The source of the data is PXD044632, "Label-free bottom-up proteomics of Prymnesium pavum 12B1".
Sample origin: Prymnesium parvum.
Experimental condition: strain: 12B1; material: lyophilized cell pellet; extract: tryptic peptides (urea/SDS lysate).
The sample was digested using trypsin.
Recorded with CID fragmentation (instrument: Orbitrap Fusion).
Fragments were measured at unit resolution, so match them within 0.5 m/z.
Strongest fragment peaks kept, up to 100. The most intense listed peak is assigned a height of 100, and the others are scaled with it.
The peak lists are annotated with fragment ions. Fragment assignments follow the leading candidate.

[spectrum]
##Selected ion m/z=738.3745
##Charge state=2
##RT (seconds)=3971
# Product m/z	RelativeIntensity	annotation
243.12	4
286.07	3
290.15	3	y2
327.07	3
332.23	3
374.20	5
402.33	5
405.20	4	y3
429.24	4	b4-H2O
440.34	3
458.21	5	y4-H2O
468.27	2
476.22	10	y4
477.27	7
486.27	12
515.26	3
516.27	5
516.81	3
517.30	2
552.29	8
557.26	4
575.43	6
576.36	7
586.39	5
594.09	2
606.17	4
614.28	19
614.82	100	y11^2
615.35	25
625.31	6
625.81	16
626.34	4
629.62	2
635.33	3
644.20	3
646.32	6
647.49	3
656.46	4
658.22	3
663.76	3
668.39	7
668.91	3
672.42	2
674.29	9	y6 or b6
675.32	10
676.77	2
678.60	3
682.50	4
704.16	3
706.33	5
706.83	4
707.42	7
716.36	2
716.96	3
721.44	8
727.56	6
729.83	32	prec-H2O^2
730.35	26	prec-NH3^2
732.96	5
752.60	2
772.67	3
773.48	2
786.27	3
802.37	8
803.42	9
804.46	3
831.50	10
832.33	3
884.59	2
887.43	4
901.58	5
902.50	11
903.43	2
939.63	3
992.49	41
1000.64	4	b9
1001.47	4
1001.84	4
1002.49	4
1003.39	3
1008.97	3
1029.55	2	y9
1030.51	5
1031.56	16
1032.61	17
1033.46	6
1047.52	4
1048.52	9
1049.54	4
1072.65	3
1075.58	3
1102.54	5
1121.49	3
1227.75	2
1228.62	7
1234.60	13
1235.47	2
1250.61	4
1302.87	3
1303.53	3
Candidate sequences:
1) FTPTQVQVVADDR - high
PTMs: none
Formula: C64H102N18O22
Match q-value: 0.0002
Protein match: Uncharacterized protein (AB1Y20_002256, A0AB34J8F7)
Protein's organism: Prymnesium parvum
Observed mass: 1474.734 Da
Order not fixed by the main ion series: F1-T2, P3-T4, Q5-V9, D12-R13